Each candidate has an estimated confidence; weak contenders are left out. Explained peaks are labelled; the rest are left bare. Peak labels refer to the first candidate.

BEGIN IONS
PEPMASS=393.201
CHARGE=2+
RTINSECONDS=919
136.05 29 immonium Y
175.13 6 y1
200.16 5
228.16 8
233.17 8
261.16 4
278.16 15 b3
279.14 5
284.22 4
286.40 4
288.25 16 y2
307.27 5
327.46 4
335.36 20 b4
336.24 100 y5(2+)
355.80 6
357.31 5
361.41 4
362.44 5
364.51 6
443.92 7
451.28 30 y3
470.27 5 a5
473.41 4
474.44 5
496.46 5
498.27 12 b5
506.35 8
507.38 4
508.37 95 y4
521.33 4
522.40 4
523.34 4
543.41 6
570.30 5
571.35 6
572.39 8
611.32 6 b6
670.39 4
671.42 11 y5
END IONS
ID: GGYGYIR, almost certain
Molecular formula: C36H52N10O10 | Theoretical neutral mass: 784.3868 Da | Cleavages seen: 5 of 6 | Observed mass: 784.387 Da | Cleavage: one end was not made by the enzyme

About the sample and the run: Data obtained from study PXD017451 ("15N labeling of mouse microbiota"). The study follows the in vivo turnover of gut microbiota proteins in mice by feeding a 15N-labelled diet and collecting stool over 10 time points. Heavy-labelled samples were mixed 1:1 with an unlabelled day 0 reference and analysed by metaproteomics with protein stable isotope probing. Digested with trypsin. MS2 spectra: CID, acquired on LTQ Orbitrap Elite. Expect fragment mass errors of up to 0.5 m/z.